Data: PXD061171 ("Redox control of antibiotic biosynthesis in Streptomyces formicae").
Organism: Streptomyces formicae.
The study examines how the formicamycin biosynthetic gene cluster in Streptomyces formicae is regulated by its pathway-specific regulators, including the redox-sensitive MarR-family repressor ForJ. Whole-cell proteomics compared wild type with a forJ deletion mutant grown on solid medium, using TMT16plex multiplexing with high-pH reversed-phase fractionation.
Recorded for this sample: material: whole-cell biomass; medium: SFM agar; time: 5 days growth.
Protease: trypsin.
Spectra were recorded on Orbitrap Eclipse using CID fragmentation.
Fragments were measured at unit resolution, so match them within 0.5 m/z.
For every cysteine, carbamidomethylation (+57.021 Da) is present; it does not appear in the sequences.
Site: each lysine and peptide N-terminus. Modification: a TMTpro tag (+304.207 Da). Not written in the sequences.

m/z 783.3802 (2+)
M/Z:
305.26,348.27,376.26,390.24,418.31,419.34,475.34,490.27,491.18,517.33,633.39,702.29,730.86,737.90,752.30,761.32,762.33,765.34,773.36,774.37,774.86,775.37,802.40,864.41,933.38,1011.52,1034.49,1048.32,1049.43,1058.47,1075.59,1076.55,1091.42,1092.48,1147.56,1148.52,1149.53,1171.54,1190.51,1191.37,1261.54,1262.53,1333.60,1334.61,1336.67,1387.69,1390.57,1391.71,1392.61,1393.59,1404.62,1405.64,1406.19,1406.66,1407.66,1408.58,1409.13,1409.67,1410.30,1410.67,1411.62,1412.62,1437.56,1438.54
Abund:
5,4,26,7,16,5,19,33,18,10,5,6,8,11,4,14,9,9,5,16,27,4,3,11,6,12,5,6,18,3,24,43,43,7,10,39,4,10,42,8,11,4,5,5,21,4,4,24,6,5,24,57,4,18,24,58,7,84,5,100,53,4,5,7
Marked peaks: {"702.29": "y5", "773.36": "y6 +A", "933.38": "y7 +C", "1034.49": "y8 +T", "1091.42": "y9 +G", "1190.51": "y10 +V", "376.26": "b1 +A", "475.34": "b2 +V", "633.39": "b4 +GT", "864.41": "b6 +CA", "1011.52": "b7 +F", "1171.54": "b8 +C", "1334.61": "b9 +Y", "1391.71": "b10 +G", "348.27": "a1", "774.37": "prec-H2O++", "1092.48": "y9 M+1", "1191.37": "y10 M+1", "1392.61": "b10 M+1"}
Best hit: AVGTCAFCYGR
Confidence: almost certain, 99%
Alternatives: nothing close
Formula: C61[13C]7H105N17[15N]2O19S2
Calculated mass: 1564.7451 Da
Mass error: +0.5 ppm
Matched intensity: 24%
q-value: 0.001
Precursor neutral mass: 1564.746 Da
Order taken from the database: none